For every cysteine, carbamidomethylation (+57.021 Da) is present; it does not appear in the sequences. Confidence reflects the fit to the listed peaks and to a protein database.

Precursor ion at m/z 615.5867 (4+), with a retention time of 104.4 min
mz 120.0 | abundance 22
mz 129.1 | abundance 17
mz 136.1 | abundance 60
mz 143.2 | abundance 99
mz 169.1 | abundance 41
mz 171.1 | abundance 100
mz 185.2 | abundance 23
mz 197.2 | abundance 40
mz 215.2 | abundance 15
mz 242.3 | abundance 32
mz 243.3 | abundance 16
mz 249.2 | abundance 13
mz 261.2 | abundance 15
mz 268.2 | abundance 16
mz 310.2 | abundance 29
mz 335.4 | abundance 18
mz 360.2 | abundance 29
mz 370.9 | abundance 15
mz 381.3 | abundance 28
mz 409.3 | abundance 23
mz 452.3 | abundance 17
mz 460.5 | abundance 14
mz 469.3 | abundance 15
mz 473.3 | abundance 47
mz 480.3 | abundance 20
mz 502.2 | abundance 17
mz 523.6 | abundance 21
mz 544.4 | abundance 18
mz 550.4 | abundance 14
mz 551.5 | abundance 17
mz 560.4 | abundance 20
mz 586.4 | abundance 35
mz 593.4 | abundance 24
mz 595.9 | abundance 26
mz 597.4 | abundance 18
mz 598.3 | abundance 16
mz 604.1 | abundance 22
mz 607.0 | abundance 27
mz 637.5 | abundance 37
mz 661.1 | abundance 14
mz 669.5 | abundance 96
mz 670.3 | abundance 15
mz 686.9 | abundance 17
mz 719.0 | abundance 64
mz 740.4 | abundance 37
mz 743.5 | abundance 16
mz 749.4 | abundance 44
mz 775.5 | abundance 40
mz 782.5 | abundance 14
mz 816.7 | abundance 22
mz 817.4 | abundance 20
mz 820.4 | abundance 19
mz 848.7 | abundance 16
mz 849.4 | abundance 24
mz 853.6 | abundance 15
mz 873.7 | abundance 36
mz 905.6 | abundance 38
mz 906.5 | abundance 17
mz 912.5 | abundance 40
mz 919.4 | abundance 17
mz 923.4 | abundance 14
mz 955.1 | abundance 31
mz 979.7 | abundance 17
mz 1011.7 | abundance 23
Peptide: AVAPVLVLM[Oxidation]LVM[Oxidation]ASIANHQHGQK
Match confidence: 99%
Modifications: oxidation on M9 and oxidation on M12; Elemental formula: C108H183N31O30S2; Theoretical neutral mass: 2458.3189 Da; Precursor error: -0.5 ppm; Measured neutral mass: 2458.318 Da; Order taken from the database: A1-V2, P4-V5, A13-I15, A16-H18, H20-K23
Marked peaks: 129.1 (y1-H2O) | 143.2 (a2) | 171.1 (b2) | 242.3 (b3) | 452.3 (y4-NH3) | 469.3 (y4) | 551.5 (b6) | 560.4 (y10²⁺ or y15-H2O³⁺) | 595.9 (y11²⁺) | 597.4 (y5) | 604.1 (y16³⁺) | 669.5 (y12²⁺) | 719.0 (y13²⁺) | 740.4 (y20³⁺) | 775.5 (y14²⁺) | 849.4 (y15²⁺) | 905.6 (y16²⁺) | 919.4 (y8) | 955.1 (y17²⁺) | 1011.7 (y18²⁺)

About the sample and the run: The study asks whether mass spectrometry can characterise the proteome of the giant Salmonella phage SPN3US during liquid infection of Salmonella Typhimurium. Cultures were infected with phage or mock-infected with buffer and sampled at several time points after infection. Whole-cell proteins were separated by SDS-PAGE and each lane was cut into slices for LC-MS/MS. Sample details: organism: Salmonella enterica serovar Typhimurium; material: cells; medium: M9CA medium with glucose. Protease used: trypsin. Instrument used: Orbitrap Fusion Lumos. Fragments were measured at unit resolution, so match them within 0.5 m/z.